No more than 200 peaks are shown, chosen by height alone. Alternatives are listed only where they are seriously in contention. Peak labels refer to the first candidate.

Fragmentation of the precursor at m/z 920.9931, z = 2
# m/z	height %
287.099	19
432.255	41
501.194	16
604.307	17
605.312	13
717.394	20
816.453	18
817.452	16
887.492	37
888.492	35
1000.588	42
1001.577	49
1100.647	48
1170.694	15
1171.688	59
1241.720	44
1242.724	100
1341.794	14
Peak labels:
432.255	y4
604.307	y6
717.394	y7
816.453	y8
887.492	y9
1000.588	y10
1170.694	y12
1241.720	y13
501.194	b5
287.099	int(DGN)
605.312	y6 isotope
817.452	y8 isotope
888.492	y9 isotope
Call: VDGNDVAAVLAVLGDAVSR
Posterior probability: 99%
Chemical formula: C78H133N23O28
Error: +1.4 ppm
Matched intensity: 55%
Bond coverage: 9 of 18
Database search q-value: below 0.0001
Observed mass: 1839.972 Da
Residues the ladder does not order: V1-D5, A8-V9, G14-D15, A16-R19

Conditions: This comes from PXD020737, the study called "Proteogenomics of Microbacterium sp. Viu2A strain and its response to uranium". The material is from Microbacterium sp. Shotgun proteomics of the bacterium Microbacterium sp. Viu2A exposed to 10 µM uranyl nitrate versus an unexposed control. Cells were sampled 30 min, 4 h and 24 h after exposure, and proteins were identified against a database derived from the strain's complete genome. Recorded for this sample: strain: Viu2A. Protein digestion was performed with trypsin. The instrument used was Q Exactive HF.